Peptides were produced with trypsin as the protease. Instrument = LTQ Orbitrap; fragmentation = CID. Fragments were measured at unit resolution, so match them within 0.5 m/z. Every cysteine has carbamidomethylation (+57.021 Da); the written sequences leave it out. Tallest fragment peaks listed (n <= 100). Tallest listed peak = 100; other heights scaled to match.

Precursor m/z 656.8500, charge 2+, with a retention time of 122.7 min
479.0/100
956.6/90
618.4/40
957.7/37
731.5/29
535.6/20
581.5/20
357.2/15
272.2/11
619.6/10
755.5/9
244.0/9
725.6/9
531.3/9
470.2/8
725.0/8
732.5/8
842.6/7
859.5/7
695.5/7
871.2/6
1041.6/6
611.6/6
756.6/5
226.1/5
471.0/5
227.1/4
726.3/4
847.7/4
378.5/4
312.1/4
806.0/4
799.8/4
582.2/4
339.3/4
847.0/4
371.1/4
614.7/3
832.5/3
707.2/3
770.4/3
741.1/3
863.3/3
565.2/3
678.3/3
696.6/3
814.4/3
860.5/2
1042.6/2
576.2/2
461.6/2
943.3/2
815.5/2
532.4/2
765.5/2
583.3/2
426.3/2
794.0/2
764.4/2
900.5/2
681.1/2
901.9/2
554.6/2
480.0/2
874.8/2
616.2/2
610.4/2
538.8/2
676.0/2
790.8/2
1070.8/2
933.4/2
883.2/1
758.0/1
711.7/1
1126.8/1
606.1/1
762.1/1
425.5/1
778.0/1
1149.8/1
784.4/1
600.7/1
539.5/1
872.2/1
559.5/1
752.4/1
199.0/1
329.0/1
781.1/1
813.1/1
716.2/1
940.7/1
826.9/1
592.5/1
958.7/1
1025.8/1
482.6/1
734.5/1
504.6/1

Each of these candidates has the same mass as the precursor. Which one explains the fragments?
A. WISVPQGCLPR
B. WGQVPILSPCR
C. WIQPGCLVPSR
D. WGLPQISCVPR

D = WGLPQISCVPR.

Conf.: firm, 99%
Interpreted peaks:
* 479.0 = y8^2+
* 956.6 = y8
* 618.4 = y5
* 957.7 = y8 iso1
* 731.5 = y6
* 535.6 = y9^2+
* 357.2 = b3
* 272.2 = y2
* 619.6 = y5 iso1
* 244.0 = b2
* 531.3 = y4
* 732.5 = y6 iso1
* 859.5 = y7
* 695.5 = b6
* 1041.6 = b9
* 226.1 = b2-H2O
* 339.3 = b3-H2O
* 696.6 = b6 iso1
* 860.5 = y7 iso1
* 1042.6 = b9 iso1
* 532.4 = y4 iso1